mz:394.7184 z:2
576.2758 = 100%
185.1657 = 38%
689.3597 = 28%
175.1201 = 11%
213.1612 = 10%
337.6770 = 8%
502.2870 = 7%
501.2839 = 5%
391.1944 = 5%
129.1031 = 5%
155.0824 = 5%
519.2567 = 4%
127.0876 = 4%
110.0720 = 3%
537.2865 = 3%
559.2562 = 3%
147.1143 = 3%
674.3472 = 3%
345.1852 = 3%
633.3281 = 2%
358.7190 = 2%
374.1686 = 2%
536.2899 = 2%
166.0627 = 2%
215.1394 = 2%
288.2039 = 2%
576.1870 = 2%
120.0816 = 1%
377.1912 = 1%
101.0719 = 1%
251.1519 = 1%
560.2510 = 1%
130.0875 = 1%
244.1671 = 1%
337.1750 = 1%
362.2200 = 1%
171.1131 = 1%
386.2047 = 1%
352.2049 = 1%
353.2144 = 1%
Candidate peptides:
#1 VLGQTDR (confidence 95%)
PTMs: none
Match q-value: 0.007
Neutral mass: 787.422 Da
Ions assigned: 101.0719 -> Q immonium, 171.1131 -> internal-LG, 175.1201 -> y1, 185.1657 -> a2, 213.1612 -> b2, 345.1852 -> y6++, 374.1686 -> y3-NH3, 386.2047 -> p-NH3++, 391.1944 -> y3, 519.2567 -> y4, 559.2562 -> y5-NH3, 576.2758 -> y5, 689.3597 -> y6

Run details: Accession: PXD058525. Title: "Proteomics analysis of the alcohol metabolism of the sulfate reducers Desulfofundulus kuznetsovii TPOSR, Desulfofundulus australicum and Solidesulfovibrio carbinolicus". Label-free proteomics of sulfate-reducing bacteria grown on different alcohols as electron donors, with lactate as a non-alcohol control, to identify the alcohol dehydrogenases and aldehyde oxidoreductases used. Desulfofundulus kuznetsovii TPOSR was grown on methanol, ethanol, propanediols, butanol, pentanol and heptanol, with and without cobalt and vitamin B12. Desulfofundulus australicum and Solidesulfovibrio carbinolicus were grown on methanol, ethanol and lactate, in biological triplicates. Conditions of this sample: material: cells; genotype: wild type; treatment: electron donor: methanol; dose: 20 mM; medium: sulfate basal medium with cobalt and vitamin B12; time: mid-exponential phase. The sample was digested using trypsin. The mass spectrometer used was Orbitrap Exploris 480, with HCD as the fragmentation method.